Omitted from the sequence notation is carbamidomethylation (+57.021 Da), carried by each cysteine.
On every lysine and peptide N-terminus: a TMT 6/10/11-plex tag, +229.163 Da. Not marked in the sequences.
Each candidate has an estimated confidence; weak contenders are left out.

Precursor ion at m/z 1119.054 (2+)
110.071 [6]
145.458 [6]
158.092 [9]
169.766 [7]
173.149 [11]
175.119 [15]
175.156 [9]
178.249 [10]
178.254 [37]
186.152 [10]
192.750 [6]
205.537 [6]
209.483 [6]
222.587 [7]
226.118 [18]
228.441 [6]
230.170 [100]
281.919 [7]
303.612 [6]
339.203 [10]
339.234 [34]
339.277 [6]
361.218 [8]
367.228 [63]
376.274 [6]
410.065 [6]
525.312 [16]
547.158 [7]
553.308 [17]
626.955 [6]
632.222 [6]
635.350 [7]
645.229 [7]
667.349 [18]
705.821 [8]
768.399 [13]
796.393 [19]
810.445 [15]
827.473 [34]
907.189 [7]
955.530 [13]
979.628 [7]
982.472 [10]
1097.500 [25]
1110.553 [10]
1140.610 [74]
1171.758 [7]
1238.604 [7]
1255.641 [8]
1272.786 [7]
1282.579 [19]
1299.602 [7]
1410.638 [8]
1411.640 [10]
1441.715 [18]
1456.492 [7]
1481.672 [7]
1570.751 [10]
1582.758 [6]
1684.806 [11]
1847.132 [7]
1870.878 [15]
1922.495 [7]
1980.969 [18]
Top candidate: HWNEWDANQPQLQSVR
Conf.: 99%
Modified residues: only the fixed ones | Elemental formula: C96[13C]4H146N29[15N]O29 | Calculated monoisotopic mass: 2236.0977 Da | Intensity explained: 69% | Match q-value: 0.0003 | Protein: Beta-crystallin B3 (CRYBB3, P19141) | Protein's organism: Bos taurus
Ions assigned: 110.071 H immonium | 158.092 y(1)-NH3 | 175.119 y(1) | 226.118 internal QP | 230.170 intact tag | 339.203 internal PQL | 339.234 a(1) | 361.218 y(3) | 367.228 b(1) | 525.312 a(2) | 553.308 b(2) | 667.349 b(3) | 705.821 b(9)^2+ | 768.399 a(4) | 796.393 b(4) | 810.445 y(7)-NH3 | 827.473 y(7) | 955.530 y(8) | 982.472 b(5) | 1097.500 b(6) | 1140.610 y(10) | 1238.604 y(11)-NH3 | 1255.641 y(11) | 1282.579 b(8) | 1410.638 b(9) | 1411.640 b(9) 13C | 1441.715 y(12) | 1570.751 y(13) | 1684.806 y(14) | 1870.878 y(15)

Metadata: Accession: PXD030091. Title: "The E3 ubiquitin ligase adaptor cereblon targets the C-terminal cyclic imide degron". Species listed for the study: Homo sapiens and Bos taurus. Conditions of this sample: material: eye lens; extract: tryptic peptides, high-pH reversed-phase fraction; fraction: 4. Proteolysis was carried out with trypsin. Peptides were fragmented with HCD and the spectra were recorded on Orbitrap Fusion Lumos.